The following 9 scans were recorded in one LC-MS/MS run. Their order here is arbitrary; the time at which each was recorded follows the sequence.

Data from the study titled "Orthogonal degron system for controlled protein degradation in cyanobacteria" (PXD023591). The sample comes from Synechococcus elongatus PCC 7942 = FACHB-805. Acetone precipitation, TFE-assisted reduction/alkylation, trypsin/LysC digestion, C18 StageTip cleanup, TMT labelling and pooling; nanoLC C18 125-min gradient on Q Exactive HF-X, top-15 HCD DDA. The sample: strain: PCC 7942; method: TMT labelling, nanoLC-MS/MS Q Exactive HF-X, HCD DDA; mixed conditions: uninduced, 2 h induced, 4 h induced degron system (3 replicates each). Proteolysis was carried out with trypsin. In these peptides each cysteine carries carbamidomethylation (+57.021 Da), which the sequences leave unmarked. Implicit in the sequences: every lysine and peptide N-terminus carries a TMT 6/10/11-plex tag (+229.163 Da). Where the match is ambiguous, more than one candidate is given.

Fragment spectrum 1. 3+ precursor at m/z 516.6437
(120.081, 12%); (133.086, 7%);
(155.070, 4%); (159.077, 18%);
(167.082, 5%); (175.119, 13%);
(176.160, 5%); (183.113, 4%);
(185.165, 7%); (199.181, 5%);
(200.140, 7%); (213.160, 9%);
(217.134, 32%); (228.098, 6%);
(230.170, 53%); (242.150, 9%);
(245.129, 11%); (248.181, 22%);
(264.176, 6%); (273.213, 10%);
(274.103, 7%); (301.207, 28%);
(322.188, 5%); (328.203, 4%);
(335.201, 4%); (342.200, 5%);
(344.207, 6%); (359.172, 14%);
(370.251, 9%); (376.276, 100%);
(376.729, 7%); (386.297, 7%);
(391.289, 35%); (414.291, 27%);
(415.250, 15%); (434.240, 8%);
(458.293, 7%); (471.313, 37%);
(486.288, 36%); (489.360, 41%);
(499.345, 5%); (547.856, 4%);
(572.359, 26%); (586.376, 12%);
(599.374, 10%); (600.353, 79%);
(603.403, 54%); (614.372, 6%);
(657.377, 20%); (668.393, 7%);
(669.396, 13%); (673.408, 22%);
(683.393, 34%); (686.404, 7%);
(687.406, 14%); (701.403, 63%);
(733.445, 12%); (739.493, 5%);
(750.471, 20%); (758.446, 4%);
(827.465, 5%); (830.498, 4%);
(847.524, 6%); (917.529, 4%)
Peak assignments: 376.28 = y1 | 489.36 = y2 | 603.40 = y3 | 750.47 = y4 | 847.52 = y5 | 301.21 = b1 | 414.29 = b2 | 471.31 = b3 | 600.35 = b4 | 701.40 = b5 | 586.38 = y3-NH3 | 733.45 = y4-NH3 | 830.50 = y5-NH3 | 683.39 = b5-H2O | 273.21 = a1 | 386.30 = a2 | 572.36 = a4 | 673.41 = a5 | 217.13 = int PF-CO | 245.13 = int PF | 359.17 = int PFN | 120.08 = imm(F) | 230.17 = whole tag
Possible sequences: {"ALGETPFNIK": "99%"}
RT: 64.4 min

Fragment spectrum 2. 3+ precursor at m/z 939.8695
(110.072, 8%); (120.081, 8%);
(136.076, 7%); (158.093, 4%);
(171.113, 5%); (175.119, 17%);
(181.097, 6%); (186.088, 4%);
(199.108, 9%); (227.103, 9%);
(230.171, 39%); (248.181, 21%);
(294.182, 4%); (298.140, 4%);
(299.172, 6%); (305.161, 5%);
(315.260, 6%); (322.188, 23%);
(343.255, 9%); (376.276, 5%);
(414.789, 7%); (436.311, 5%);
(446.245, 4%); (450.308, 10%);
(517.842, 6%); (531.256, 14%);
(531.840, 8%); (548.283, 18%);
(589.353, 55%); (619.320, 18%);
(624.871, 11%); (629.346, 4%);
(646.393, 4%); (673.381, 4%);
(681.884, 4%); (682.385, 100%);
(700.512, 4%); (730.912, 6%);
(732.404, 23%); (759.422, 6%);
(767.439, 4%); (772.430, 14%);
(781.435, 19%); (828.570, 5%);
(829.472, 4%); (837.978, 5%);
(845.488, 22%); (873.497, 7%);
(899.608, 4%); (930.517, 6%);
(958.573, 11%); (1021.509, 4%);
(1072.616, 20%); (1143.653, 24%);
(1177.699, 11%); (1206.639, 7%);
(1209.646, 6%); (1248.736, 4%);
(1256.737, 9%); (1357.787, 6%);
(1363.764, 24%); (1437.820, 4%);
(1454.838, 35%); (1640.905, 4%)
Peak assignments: 175.12 = y1 | 322.19 = y2 | 548.28 = y4 | 619.32 = y5 | 732.40 = y6 | 845.49 = y7 | 958.57 = y8 | 1072.62 = y9 | 1143.65 = y10 | 1256.74 = y11 | 1357.79 = y12 | 1454.84 = y13 | 1640.91 = y15 | 343.26 = b1 | 700.51 = b2 | 828.57 = b3 | 414.79 = b3++ | 899.61 = b4 | 450.31 = b4++ | 531.84 = b5++ | 1177.70 = b6 | 589.35 = b6++ | 1248.74 = b7 | 624.87 = b7++ | 1363.76 = b8 | 682.39 = b8++ | 730.91 = b9++ | 781.44 = b10++ | 837.98 = b11++ | 873.50 = b12++ | 930.52 = b13++ | 158.09 = y1-NH3 | 305.16 = y2-NH3 | 531.26 = y4-NH3 | 1437.82 = y13-NH3 | 673.38 = b8-H2O++ | 772.43 = b10-H2O++ | 829.47 = b11-NH3++ | 315.26 = a1 | 171.11 = int PT-CO | 181.10 = int PT-H2O | 186.09 = int AN | 199.11 = int PT | 227.10 = int PE | 298.14 = int APE | 299.17 = int LAN | 120.08 = imm(F) | 136.08 = imm(Y) | 230.17 = whole tag
Possible sequences: {"IKQAYDADPTLANLLLAPEFR": "99%"}
RT: 88.4 min

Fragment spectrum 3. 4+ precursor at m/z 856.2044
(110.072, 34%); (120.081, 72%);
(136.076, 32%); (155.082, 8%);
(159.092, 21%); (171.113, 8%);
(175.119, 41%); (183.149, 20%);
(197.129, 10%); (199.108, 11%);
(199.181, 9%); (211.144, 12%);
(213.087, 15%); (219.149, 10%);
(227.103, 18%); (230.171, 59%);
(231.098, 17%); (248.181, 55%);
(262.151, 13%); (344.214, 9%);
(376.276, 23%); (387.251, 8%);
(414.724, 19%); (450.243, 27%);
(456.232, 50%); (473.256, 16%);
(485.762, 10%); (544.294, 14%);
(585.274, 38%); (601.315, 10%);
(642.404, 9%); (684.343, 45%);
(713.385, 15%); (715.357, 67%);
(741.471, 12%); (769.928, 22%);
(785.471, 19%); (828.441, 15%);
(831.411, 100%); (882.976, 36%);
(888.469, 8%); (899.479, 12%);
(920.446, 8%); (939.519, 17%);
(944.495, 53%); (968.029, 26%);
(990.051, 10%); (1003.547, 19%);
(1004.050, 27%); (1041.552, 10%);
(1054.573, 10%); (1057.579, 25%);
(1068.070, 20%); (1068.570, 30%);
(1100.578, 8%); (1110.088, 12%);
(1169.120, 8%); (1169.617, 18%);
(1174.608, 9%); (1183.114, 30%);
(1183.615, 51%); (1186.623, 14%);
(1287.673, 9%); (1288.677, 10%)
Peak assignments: 175.12 = y1 | 262.15 = y2 | 456.23 = y4 | 585.27 = y5 | 684.34 = y6 | 831.41 = y7 | 944.50 = y8 | 1057.58 = y9 | 1186.62 = y10 | 1287.67 = y11 | 344.21 = b1 | 473.26 = b2 | 544.29 = b3 | 601.32 = b4 | 715.36 = b5 | 828.44 = b6 | 899.48 = b7 | 1041.55 = b9 | 713.39 = b12++ | 769.93 = b13++ | 882.98 = b15++ | 939.52 = b16++ | 968.03 = b17++ | 1003.55 = b18++ | 1068.07 = b19++ | 1183.11 = b21++ | 1288.68 = y24-H2O++ | 1110.09 = b20-NH3++ | 1174.61 = b21-NH3++ | 171.11 = int AV | 183.15 = int LP-CO | 199.11 = int PE-CO | 211.14 = int LP | 213.09 = int ET-H2O | 227.10 = int PE | 231.10 = int ET | 110.07 = imm(H) | 120.08 = imm(F) | 230.17 = whole tag | 1004.05 = b18++ iso1 | 1068.57 = b19++ iso1 | 1183.62 = b21++ iso1
Possible sequences: {"NEAGNIAAAVERLPELGAETELIFVEGHSR": "99%"}
RT: 90.5 min

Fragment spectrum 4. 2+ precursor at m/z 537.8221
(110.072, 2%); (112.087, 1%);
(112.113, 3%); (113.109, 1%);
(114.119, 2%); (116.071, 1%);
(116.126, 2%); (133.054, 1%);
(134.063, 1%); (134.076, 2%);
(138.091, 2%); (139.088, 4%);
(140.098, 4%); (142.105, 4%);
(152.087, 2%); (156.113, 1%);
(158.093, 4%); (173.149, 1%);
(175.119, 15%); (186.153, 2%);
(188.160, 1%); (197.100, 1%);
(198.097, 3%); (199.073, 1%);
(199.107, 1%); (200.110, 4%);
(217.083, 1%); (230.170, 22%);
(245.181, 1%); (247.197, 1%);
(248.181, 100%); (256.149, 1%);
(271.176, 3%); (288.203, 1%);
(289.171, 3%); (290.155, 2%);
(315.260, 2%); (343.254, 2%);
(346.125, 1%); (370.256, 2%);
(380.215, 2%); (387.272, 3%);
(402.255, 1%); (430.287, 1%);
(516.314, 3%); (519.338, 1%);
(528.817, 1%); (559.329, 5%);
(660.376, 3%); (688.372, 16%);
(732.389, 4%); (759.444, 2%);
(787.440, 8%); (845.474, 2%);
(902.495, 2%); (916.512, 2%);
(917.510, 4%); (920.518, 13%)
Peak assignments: 175.12 = y1 | 288.20 = y2 | 387.27 = y3 | 516.31 = y4 | 732.39 = y6 | 343.25 = b1 | 430.29 = b2 | 559.33 = b3 | 688.37 = b4 | 787.44 = b5 | 158.09 = y1-NH3 | 271.18 = y2-NH3 | 315.26 = a1 | 660.38 = a4 | 759.44 = a5 | 528.82 = precursor-H2O++ | 346.13 = int SEE | 112.09 = imm(R-NH3) | 230.17 = whole tag
Possible sequences: {"LSEEVLR": "99%"}
RT: 41.2 min

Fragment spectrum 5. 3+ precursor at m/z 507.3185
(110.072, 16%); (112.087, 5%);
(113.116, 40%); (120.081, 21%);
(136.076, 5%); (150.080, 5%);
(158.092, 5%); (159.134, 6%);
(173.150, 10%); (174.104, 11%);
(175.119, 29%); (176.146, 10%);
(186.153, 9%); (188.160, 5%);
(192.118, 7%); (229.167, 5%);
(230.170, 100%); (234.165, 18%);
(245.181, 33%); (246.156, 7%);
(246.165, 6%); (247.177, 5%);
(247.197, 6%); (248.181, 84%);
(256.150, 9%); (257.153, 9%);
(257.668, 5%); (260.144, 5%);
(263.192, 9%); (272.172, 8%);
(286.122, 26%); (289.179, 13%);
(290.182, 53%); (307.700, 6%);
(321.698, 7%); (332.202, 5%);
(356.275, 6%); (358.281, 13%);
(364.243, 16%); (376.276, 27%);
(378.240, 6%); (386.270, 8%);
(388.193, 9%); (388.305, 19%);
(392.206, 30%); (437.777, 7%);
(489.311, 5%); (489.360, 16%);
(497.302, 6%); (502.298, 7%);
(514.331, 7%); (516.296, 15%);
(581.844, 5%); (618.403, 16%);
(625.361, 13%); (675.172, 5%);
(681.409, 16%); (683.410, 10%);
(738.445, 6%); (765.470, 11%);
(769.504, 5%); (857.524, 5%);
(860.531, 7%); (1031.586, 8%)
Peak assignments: 376.28 = y1 | 489.36 = y2 | 245.18 = y2++ | 618.40 = y3 | 765.47 = y4 | 386.27 = b1 | 514.33 = b2 | 257.67 = b2++ | 321.70 = b3++ | 378.24 = b4++ | 1031.59 = b6 | 516.30 = b6++ | 497.30 = b2-NH3 | 625.36 = b3-NH3 | 738.45 = b4-NH3 | 112.09 = imm(R-NH3) | 120.08 = imm(F) | 230.17 = whole tag
Possible sequences: {"RQQLFELK": "99%"}
RT: 42.2 min

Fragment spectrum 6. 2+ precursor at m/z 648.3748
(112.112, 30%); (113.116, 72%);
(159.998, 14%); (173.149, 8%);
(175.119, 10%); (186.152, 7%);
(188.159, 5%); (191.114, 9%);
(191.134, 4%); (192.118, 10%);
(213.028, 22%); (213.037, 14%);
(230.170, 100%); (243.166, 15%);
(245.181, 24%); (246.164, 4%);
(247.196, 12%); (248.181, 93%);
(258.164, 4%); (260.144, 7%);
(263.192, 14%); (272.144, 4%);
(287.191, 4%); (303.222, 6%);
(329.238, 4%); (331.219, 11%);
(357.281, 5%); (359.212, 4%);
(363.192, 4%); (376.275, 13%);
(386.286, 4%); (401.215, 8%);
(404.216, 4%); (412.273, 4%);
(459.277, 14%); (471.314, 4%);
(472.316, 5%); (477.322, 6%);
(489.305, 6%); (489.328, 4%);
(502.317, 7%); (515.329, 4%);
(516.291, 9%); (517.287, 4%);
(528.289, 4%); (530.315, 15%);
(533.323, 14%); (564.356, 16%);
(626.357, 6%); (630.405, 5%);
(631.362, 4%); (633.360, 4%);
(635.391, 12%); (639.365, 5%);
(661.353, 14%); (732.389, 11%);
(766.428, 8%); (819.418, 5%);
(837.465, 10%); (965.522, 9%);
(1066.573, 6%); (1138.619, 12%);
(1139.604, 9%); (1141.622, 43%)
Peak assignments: 376.28 = y1 | 477.32 = y2 | 564.36 = y3 | 635.39 = y4 | 766.43 = y5 | 837.47 = y6 | 965.52 = y7 | 331.22 = b1 | 459.28 = b2 | 530.32 = b3 | 661.35 = b4 | 732.39 = b5 | 819.42 = b6 | 303.22 = a1 | 502.32 = a3 | 633.36 = a4 | 639.37 = precursor-H2O++ | 230.17 = whole tag
Possible sequences: {"TQAMASTK": "99%"}
RT: 23.5 min

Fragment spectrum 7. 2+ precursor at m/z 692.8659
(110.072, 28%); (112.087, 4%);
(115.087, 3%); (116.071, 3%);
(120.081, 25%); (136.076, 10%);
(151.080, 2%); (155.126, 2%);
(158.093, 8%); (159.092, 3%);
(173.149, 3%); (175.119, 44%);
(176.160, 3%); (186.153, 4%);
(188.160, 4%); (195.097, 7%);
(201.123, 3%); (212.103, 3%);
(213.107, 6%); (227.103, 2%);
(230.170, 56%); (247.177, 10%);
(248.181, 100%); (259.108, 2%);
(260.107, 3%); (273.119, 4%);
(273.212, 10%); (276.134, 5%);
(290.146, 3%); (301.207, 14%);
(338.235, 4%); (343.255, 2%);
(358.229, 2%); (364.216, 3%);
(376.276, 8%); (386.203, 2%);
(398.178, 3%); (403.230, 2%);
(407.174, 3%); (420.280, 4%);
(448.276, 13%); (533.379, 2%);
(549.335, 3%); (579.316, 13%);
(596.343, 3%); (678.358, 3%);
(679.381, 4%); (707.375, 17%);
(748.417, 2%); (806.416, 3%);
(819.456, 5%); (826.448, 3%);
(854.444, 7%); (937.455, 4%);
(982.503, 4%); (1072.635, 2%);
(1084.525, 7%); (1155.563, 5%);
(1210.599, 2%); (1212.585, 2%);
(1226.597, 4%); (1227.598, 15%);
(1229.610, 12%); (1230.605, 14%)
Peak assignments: 175.12 = y1 | 290.15 = y2 | 403.23 = y3 | 678.36 = y5 | 806.42 = y6 | 937.46 = y7 | 1084.53 = y8 | 301.21 = b1 | 448.28 = b2 | 579.32 = b3 | 707.38 = b4 | 854.44 = b5 | 982.50 = b6 | 158.09 = y1-NH3 | 273.12 = y2-NH3 | 386.20 = y3-NH3 | 273.21 = a1 | 420.28 = a2 | 679.38 = a4 | 826.45 = a5 | 407.17 = int FMQ | 112.09 = imm(R-NH3) | 120.08 = imm(F) | 230.17 = whole tag
Possible sequences: {"AFMQFQLDR": "99%"}
RT: 66.5 min

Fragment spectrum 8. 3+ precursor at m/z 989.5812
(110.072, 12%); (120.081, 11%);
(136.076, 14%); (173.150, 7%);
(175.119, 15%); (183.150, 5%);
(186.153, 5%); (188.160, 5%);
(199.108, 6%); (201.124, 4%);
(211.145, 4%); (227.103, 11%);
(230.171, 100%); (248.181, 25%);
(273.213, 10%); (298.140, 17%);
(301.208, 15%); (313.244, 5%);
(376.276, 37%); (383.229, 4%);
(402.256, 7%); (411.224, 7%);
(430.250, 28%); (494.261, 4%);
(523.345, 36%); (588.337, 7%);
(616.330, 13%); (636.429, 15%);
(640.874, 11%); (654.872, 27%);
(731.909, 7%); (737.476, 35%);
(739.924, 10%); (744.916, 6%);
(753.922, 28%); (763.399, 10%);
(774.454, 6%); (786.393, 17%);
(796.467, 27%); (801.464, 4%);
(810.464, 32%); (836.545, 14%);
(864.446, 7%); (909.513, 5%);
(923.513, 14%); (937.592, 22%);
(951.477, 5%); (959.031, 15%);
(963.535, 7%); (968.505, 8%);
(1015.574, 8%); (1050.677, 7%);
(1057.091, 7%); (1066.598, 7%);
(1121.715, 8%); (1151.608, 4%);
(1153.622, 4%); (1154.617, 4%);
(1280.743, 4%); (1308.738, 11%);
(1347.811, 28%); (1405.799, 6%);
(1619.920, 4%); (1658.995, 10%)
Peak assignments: 376.28 = y1 | 523.35 = y2 | 636.43 = y3 | 737.48 = y4 | 836.55 = y5 | 937.59 = y6 | 1050.68 = y7 | 1121.72 = y8 | 1347.81 = y10 | 1659.00 = y13 | 301.21 = b1 | 430.25 = b2 | 616.33 = b3 | 763.40 = b4 | 864.45 = b5 | 951.48 = b6 | 1308.74 = b7 | 654.87 = b7++ | 1405.80 = b8 | 753.92 = b9++ | 1619.92 = b10 | 810.46 = b10++ | 923.51 = b12++ | 959.03 = b13++ | 1015.57 = b14++ | 744.92 = b9-H2O++ | 801.46 = b10-H2O++ | 1057.09 = b15-H2O++ | 273.21 = a1 | 402.26 = a2 | 588.34 = a3 | 1280.74 = a7 | 183.15 = int LP-CO | 199.11 = int PT | 201.12 = int TV | 211.15 = int LP | 227.10 = int PE | 298.14 = int PEA | 411.22 = int LPEA | 120.08 = imm(F) | 230.17 = whole tag
Possible sequences: {"AEWFTSKPTLPEAITVTIFK": "99%"}
RT: 93.6 min

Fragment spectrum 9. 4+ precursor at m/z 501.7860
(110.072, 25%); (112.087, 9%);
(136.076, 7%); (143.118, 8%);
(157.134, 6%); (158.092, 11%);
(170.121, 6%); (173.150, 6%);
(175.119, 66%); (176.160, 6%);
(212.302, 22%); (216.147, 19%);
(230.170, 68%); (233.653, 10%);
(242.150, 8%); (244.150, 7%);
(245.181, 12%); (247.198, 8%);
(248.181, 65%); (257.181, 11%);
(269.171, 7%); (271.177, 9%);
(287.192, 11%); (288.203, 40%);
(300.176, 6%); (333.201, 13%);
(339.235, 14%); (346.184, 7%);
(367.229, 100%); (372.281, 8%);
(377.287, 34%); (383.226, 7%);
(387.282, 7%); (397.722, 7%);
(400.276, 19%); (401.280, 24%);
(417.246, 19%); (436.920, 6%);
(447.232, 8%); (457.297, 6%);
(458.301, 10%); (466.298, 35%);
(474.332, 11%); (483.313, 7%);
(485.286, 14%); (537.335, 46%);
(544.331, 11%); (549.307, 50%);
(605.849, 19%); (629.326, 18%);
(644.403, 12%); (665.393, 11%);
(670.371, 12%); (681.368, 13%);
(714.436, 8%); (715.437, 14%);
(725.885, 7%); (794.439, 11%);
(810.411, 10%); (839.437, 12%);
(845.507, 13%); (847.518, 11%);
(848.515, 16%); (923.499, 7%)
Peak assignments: 175.12 = y1 | 288.20 = y2 | 417.25 = y3 | 629.33 = y5 | 549.31 = y10++ | 605.85 = y11++ | 670.37 = y12++ | 367.23 = b1 | 466.30 = b2 | 233.65 = b2++ | 537.34 = b3 | 269.17 = b3++ | 665.39 = b4 | 333.20 = b4++ | 794.44 = b5 | 397.72 = b5++ | 158.09 = y1-NH3 | 271.18 = y2-NH3 | 839.44 = y7-NH3 | 725.89 = y13-NH3++ | 339.24 = a1 | 242.15 = int IGA | 110.07 = imm(H) | 112.09 = imm(R-NH3) | 230.17 = whole tag
Possible sequences: {"HVAQEIGAIARPDEIR": "99%"}
RT: 39.3 min